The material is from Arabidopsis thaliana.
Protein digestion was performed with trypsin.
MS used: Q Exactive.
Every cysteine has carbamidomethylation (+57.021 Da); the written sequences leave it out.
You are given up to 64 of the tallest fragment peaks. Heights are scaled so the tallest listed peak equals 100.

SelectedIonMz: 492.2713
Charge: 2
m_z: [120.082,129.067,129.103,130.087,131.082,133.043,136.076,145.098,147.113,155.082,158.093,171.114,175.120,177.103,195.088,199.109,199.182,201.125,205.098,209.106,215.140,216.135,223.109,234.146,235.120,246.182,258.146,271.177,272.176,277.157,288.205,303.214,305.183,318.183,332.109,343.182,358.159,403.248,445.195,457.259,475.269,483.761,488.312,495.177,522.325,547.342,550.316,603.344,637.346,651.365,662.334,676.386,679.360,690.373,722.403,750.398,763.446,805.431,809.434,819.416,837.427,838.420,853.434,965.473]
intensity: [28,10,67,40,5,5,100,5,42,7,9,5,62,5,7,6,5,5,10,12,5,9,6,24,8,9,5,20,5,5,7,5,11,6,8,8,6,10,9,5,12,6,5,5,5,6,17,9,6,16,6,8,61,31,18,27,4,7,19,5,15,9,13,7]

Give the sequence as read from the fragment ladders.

The precursor is at m/z 492.2713, its charge is 2+, and its neutral mass is 982.528 Da.

y series from the C-terminal end, starting value H2O + H+ (19.018):
y1 147.113: +128.095 = K
y2 234.146: +87.033 = S
y3 305.183: +71.037 = A
Intact peptide (MH+) less the final y ion: 678.35 = a gap (residues unknown)

b ladder from the N-terminus, baseline proton = 1.007:
b ion 403.248: +402.241 = a gap (residues unknown)
b ion 550.316: +147.068 = F
b ion 679.360: +129.044 = E
b ion 750.398: +71.038 = A
b ion 837.427: +87.029 = S
The whole peptide (MH+ - H2O) lies 128.10 above the last b ion, matching K

Combined: [402.241 Da]FEASK. These steps give only the mass of each gap.

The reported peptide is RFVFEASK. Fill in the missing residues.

RFV accounts for the 402.241 gap (calc. 402.238).
Total: 982.524 Da calculated, 982.528 Da from the precursor.

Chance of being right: 0.99
Fragment matches: [(120.082, "F immonium"), (129.103, "y1-H2O"), (130.087, "y1-NH3"), (147.113, "y1"), (209.106, "y4-NH3++"), (216.135, "y2-H2O"), (234.146, "y2"), (305.183, "y3"), (403.248, "b3"), (483.761, "precursor-NH3++"), (522.325, "a4"), (550.316, "b4"), (651.365, "a5"), (662.334, "b5-NH3"), (679.360, "b5"), (722.403, "a6"), (750.398, "b6"), (809.434, "a7"), (819.416, "b7-H2O"), (837.427, "b7")]